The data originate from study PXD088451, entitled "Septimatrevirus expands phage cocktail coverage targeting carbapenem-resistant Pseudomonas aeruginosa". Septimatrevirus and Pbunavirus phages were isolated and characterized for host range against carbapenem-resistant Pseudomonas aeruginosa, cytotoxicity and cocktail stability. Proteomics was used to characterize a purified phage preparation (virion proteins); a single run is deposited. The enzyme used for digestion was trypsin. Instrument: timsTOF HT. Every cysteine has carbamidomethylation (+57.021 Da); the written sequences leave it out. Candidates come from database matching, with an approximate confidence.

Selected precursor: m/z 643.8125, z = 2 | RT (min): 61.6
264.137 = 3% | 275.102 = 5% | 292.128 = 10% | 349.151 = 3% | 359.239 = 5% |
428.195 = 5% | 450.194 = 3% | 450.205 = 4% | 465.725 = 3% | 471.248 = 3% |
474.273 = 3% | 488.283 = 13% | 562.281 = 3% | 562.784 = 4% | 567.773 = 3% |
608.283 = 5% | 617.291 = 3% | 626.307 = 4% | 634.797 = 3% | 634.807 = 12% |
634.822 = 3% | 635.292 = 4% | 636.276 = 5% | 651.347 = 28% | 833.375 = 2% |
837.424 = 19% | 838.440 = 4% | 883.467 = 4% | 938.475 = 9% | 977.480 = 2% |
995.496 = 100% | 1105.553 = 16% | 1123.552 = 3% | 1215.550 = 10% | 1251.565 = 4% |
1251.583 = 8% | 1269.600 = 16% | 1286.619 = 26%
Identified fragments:
  995.496 y8
  651.347 y5
  1286.619 precursor
  837.424 y6
  1105.553 y9-H2O
  488.283 y4
  634.807 precursor-H2O 2+
  292.128 b2
  938.475 y7
  608.283 a5
  359.239 y3
  636.276 b5
  275.102 b2-NH3
  635.292 precursor-NH3 2+
  562.784 y9 2+ iso1
  349.151 b3
  562.281 y9 2+
  450.194 b4
  1123.552 y9
  264.137 a2
  977.480 y8-H2O
ID: YQGTWYELAR [99%]
Molecular formula: C60H83N15O17; Calculated monoisotopic mass: 1285.6091 Da; Intensity explained: 78%; Cleavages seen: 7 of 9; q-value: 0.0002